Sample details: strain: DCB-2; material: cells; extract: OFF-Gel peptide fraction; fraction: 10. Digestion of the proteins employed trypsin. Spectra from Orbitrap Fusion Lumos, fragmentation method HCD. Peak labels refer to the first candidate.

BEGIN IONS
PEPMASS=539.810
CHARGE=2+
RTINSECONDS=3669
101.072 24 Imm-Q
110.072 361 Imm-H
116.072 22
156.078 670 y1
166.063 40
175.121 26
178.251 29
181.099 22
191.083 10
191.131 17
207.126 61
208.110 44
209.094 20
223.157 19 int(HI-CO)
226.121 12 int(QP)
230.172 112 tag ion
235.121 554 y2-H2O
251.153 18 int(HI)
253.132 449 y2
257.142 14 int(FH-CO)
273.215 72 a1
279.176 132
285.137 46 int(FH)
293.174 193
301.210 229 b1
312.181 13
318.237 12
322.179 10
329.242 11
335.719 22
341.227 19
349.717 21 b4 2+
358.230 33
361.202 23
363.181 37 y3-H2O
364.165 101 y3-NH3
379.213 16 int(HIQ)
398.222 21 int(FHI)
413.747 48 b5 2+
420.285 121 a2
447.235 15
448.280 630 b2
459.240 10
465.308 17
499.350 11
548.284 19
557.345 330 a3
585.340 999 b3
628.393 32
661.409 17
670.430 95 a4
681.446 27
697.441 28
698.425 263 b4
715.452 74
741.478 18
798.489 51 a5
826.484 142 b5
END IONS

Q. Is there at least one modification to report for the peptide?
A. Yes, specifically a TMT 6/10/11-plex tag on the N-terminus.

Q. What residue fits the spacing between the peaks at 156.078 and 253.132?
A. The observed gap, 97.054, agrees with the residue mass of proline (P), 97.053.

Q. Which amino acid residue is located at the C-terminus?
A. It is histidine (H).

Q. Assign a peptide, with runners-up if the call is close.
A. [TMT6plex]-AFHIQPH (0.98)

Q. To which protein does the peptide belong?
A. Ferredoxin (Dhaf_3879, B8FSA7), residues 109 to 115.

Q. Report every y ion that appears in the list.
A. y1 and y2.